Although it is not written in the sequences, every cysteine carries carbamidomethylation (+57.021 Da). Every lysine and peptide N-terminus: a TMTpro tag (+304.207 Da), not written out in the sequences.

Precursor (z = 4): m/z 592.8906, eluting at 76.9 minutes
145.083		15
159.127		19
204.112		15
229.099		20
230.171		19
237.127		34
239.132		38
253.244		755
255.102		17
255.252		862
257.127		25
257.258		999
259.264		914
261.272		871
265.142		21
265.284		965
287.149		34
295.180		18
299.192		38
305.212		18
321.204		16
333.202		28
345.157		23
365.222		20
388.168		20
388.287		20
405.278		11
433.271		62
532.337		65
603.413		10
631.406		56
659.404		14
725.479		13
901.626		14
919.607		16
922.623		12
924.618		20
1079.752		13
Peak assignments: y4 at 1079.752; b1 +Q at 433.271; b2 +V at 532.337; b3 +V at 631.406; a1 at 405.278; a3 at 603.413; intact tag at 305.212
Putative peptide: QVVPEKPVKK - 90%
Chemical formula: C85[13C]28H194N18[15N]8O26 | Monoisotopic mass: 2367.5360 Da | Precursor error: -1.1 ppm | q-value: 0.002 | Species: Cricetulus griseus | Neutral mass: 2367.533 Da | Stretches of unproven order: P4-K6, P7-K10

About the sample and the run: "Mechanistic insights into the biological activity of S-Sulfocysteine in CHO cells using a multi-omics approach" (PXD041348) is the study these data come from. The sample was sourced from Cricetulus griseus. The sample: run type: fraction series; strain: CHO-K1 GS; material: cells; extract: tryptic peptides, high pH reversed-phase fraction; fraction: fraction 4. Protein digestion was performed with trypsin. The spectra were recorded on timsTOF Pro.